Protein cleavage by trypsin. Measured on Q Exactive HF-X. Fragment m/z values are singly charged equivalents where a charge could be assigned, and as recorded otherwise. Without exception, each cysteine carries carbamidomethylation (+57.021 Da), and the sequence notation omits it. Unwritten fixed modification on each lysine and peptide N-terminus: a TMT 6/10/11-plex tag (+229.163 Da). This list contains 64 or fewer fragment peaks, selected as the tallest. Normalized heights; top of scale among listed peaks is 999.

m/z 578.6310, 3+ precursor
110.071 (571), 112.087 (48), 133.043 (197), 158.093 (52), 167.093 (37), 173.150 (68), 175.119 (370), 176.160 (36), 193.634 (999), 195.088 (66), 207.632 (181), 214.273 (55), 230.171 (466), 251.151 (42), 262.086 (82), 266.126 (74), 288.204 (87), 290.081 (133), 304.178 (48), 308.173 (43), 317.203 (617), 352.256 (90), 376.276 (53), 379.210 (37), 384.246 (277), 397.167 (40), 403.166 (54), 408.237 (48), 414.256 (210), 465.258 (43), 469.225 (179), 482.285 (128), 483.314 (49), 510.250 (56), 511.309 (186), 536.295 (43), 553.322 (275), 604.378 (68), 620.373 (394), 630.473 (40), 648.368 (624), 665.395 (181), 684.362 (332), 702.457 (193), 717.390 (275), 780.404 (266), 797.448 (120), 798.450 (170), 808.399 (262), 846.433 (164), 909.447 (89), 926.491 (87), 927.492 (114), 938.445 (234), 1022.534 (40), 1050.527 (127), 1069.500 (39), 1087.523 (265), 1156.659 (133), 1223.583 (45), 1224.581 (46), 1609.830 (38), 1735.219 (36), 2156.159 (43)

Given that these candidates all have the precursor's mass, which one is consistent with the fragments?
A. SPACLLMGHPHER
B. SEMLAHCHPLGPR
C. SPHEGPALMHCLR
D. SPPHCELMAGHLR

Option D. Ion matches (b and y): 3 for A, 2 for B, 4 for C and 15 for D.

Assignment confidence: 99%
Peak identities: 648.368 [b4], 317.203 [b1], 110.071 [imm(H)], 230.171 [whole tag], 620.373 [a4], 175.119 [y1], 684.362 [y6], 553.322 [y5], 780.404 [a5], 808.399 [b5], 414.256 [b2], 133.043 [imm(C(cam))], 511.309 [b3], 469.225 [b6^2], 290.081 [internal CE], 482.285 [y4], 1050.527 [b7], 797.448 [y7], 288.204 [y2], 926.491 [y8], 262.086 [internal CE-CO], 266.126 [internal AGH], 195.088 [internal GH], 403.166 [internal CEL], 158.093 [y1-NH3], 483.314 [a3], 408.237 [y3-NH3], 112.087 [imm(R-NH3)], 1224.581 [y10+i], 1223.583 [y10], 308.173 [internal GHL], 536.295 [y5-NH3], 465.258 [y4-NH3], 251.151 [internal HL], 1022.534 [a7], 397.167 [internal MAGH], 1069.500 [y9-NH3], 167.093 [internal GH-CO], 379.210 [internal AGHL]